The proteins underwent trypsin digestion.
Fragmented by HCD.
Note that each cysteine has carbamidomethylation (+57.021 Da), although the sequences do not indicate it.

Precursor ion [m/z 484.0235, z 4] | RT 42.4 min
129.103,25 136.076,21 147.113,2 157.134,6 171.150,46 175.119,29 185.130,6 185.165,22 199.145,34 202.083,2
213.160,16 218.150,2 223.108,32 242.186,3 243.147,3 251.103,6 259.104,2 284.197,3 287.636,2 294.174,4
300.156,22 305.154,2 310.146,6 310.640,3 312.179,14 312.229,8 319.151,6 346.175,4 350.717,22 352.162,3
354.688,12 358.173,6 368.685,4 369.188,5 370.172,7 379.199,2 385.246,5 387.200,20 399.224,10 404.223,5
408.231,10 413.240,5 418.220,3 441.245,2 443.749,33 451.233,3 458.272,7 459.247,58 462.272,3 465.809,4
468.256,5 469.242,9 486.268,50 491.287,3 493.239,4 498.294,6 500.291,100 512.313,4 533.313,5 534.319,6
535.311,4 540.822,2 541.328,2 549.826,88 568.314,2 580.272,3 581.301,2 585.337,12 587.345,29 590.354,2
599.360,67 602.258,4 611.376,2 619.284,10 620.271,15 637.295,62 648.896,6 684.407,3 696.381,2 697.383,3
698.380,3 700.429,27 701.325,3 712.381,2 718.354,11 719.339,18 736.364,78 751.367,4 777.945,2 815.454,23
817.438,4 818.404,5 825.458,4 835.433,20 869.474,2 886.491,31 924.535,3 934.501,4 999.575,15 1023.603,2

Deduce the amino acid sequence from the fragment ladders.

Precursor at m/z 484.0235 and 4+, hence neutral mass 1932.065 Da.

y ladder, read from the C-terminal end, beginning with water plus a proton (19.018):
y1 175.119: +156.101 = R
y2 312.179: +137.060 = H
y3 459.247: +147.068 = F
y4 587.345: +128.098 = K
y5 700.429: +113.084 = L/I
y6 815.454: +115.025 = D
y7 886.491: +71.037 = A
y8 999.575: +113.084 = L/I
Remainder from the last y ion to MH+: 933.50 = a gap (residues unknown)

b series (read from the N-terminus; start 1.007, a proton):
b2 251.103: +250.096 = a gap that fits S + Y (order open)
b3 379.199: +128.096 = K
b4 493.239: +114.040 = N
b5 580.272: +87.033 = S
b6 637.295: +57.023 = G
b7 736.364: +99.069 = V
b8 835.433: +99.069 = V
b9 934.501: +99.068 = V

Together the steps give [gap 250.096]KNSGVVVLADLKFHR, with each open stretch written as its mass. I and L are not distinguished.

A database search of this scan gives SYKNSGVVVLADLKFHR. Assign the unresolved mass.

Gap 250.096 -> SY (250.095)
The whole peptide comes to 1932.058 Da, against 1932.065 measured.

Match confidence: 99%
Identified fragments:
ion	m/z
immonium Y	136.076
internal LA-28	157.134
internal VV-28	171.150
y(1)	175.119
internal LA	185.130
internal VL-28	185.165
internal VV	199.145
internal NS	202.083
internal VL	213.160
a(2)	223.108
internal LK	242.186
internal KN	243.147
b(2)	251.103
internal NSG	259.104
internal VLA	284.197
y(4)^2	294.174
internal LAD	300.156
b(6)-18^2	310.146
b(6)-17^2	310.640
y(2)	312.179
internal VVL	312.229
b(6)^2	319.151
y(5)^2	350.717
internal NSGV	358.173
b(7)^2	368.685
b(3)	379.199
internal KNSG	387.200
y(6)-18^2	399.224
y(6)^2	408.231
internal LADL	413.240
b(8)^2	418.220
y(7)^2	443.749
y(3)	459.247
y(8)-18^2	491.287
b(4)	493.239
y(8)^2	500.291
y(9)-18^2	540.822
y(9)-18^2 13C	541.328
y(9)^2	549.826
b(5)	580.272
y(4)	587.345
y(10)-18^2	590.354
y(10)^2	599.360
b(6)-18	619.284
b(6)-17	620.271
b(6)	637.295
y(11)^2	648.896
y(5)	700.429
b(7)-18	718.354
b(7)-17	719.339
b(7)	736.364
y(14)^2	777.945
y(6)	815.454
b(8)-17	818.404
b(8)	835.433
y(7)	886.491
b(9)	934.501
y(8)	999.575